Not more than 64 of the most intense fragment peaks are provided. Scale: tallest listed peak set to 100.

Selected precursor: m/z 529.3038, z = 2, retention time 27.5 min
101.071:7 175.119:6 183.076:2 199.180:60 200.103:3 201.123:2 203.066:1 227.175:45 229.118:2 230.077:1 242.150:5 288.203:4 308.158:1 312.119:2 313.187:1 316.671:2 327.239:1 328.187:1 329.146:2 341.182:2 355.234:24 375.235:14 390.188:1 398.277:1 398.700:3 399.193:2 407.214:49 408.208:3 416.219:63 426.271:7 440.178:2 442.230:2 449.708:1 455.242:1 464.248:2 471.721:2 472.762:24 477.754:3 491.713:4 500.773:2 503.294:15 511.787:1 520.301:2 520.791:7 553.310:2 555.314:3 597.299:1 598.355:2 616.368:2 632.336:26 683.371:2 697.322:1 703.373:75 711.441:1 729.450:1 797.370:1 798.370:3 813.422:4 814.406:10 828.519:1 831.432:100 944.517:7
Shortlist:
- LLQAEQSLR	high
Formula: C45H80N14O15; Calculated mass: 1056.5928 Da; Observed mass: 1056.593 Da; Residues the ladder does not order: none
What each peak is:
imm Q 101.071
y1 175.119
a2 199.180
int QA 200.103
int SL 201.123
b2 227.175
int LQ 242.150
y2 288.203
y5-NH3++ 308.158
int LQA 313.187
y5++ 316.671
a3 327.239
int QAE 329.146
b3 355.234
y3 375.235
a4 398.277
y7-H2O++ 407.214
y7++ 416.219
b4 426.271
int LQAE 442.230
y8-NH3++ 464.248
y8++ 472.762
y4 503.294
prec-H2O++ 520.301
prec-NH3++ 520.791
b5 555.314
y5 632.336
b6 683.371
y6 703.373
y7-H2O 813.422
y7-NH3 814.406
y7 831.432
y8 944.517

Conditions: Fragmentation by HCD. Source: synthetic peptides.